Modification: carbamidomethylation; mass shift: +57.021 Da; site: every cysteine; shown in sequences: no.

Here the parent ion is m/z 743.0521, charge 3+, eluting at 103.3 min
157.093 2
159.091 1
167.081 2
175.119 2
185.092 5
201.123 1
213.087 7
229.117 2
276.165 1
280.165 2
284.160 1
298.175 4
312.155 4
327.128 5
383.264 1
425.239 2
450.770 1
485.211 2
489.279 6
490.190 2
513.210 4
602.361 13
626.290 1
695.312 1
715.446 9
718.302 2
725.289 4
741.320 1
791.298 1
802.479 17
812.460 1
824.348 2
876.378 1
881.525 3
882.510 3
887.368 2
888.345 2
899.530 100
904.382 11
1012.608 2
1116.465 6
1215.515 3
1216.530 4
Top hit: IDYPNDWPDVIPSIINVTR (confidence 99%)
Modified residues: none | Matched intensity: 91% | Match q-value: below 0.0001 | From protein: Importin N-terminal domain-containing protein (SMACR_04965, A0A8S8ZZS3) | Residues whose order the peaks leave open: I1-D2, Y3-D6, P8-D9, N16-V17
Fragment annotation:
159.091 → imm W
167.081 → internal PS-18
175.119 → y1
185.092 → internal PS
201.123 → a2
213.087 → internal PD
229.117 → b2
276.165 → y2
280.165 → internal IPS-18
298.175 → internal IPS
312.155 → internal PDV
327.128 → internal PND
425.239 → internal PDVI
489.279 → y4
490.190 → internal DYPN
513.210 → internal PNDW
602.361 → y5
715.446 → y6
718.302 → b6
725.289 → internal PNDWPD
802.479 → y7
881.525 → y8-18
882.510 → y8-17
887.368 → b7-17
899.530 → y8
904.382 → b7
1012.608 → y9
1116.465 → b9
1215.515 → b10

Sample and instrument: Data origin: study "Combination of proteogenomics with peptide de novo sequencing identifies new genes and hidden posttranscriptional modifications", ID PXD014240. The sample material stems from Sordaria macrospora. Sample conditions: strain: R19027 (wild type); genotype: wild type; genome: PRJNA391581; material: mycelium; time: 7 days; medium: BMM liquid medium; method: trypsin digestion, pH 8. Enzyme: trypsin.